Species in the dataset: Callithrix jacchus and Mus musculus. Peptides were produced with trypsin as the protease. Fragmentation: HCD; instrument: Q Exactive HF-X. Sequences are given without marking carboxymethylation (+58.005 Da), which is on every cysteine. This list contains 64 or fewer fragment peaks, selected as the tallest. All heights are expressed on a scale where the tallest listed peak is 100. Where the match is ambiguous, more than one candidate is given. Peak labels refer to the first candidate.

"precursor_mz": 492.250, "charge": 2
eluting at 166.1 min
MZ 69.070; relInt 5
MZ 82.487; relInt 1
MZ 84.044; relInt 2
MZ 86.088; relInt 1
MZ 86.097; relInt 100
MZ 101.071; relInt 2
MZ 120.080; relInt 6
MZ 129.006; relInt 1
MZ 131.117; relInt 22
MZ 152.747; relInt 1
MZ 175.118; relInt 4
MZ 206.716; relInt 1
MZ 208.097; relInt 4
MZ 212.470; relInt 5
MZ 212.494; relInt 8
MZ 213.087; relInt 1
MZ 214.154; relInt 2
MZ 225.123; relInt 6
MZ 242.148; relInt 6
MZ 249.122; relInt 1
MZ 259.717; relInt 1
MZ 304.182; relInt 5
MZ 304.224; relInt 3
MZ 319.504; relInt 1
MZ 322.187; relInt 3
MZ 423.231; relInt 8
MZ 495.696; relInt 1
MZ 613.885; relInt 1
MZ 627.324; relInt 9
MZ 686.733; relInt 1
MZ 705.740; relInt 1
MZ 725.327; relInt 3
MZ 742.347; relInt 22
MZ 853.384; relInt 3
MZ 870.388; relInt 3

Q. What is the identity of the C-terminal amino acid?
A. R, that is, arginine.

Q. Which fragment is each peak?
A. 175.12 y1, 322.19 y2, 423.23 y3, 627.32 y5, 742.35 y6, 242.15 b2, 725.33 y6-NH3, 853.38 y7-NH3, 225.12 b2-NH3, 214.15 a2, 249.12 internal-FT, 84.04 Imm-Q-NH3, 86.10 Imm-L/I, 101.07 Imm-Q, 120.08 Imm-F

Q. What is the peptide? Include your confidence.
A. IQDGFTFR (confidence 99%)

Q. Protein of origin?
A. Myelin and lymphocyte protein (MAL, A0A8I3W411, Callithrix jacchus), residues 187 to 194.

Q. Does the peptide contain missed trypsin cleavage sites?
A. It has none.